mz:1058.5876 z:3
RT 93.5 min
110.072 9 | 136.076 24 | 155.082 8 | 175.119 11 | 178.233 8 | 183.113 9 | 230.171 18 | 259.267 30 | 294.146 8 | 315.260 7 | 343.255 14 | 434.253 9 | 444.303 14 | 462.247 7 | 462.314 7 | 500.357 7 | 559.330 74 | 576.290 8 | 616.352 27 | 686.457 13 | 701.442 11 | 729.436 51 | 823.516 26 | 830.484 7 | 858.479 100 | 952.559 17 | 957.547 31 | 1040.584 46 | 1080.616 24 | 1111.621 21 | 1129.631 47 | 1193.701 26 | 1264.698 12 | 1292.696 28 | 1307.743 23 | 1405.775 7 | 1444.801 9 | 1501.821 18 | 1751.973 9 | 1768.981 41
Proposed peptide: (tmt)-LTN(deam)GIEVTAYIPGIGHNLQEHSVVLIR
Estimated probability: 99%
Alternatives: none
Modifications: a TMT 6/10/11-plex tag on the N-terminus and deamidation on N3 | Formula: C140[13C]4H234N37[15N]O42 | Intensity explained: 89% | Bonds covered: 20 of 26 | Protein: Small ribosomal subunit protein uS12 (rpsL, P21472) | Protein positions: 70-96 | Species: Bacillus subtilis | Neutral mass: 3172.741 Da | Order not fixed by the main ion series: T8-A9, P12-I14, S22-V23, V24-I26
Peak assignments:
m/z 175.119: y1
m/z 500.357: y4
m/z 686.457: y6
m/z 823.516: y7
m/z 952.559: y8
m/z 1080.616: y9
m/z 1193.701: y10
m/z 1307.743: y11
m/z 1444.801: y12
m/z 1501.821: y13
m/z 1768.981: y16
m/z 343.255: b1
m/z 444.303: b2
m/z 559.330: b3
m/z 616.352: b4
m/z 729.436: b5
m/z 858.479: b6
m/z 957.547: b7
m/z 1129.631: b9
m/z 1292.696: b10
m/z 1405.775: b11
m/z 1751.973: y16-NH3
m/z 1040.584: b8-H2O
m/z 315.260: a1
m/z 701.442: a5
m/z 830.484: a6
m/z 1264.698: a10
m/z 155.082: int PG
m/z 462.247: int PGIGH
m/z 576.290: int PGIGHN
m/z 110.072: imm. H
m/z 136.076: imm. Y
m/z 230.171: intact tag

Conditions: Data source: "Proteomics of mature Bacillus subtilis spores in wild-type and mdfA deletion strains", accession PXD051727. The sample was obtained from Bacillus subtilis PY79. Sample details: strain: PY79; material: mature spores; extract: high pH reversed-phase peptide fraction; fraction: 5. The protein sample was treated with trypsin for digestion. These spectra were measured on Orbitrap Fusion.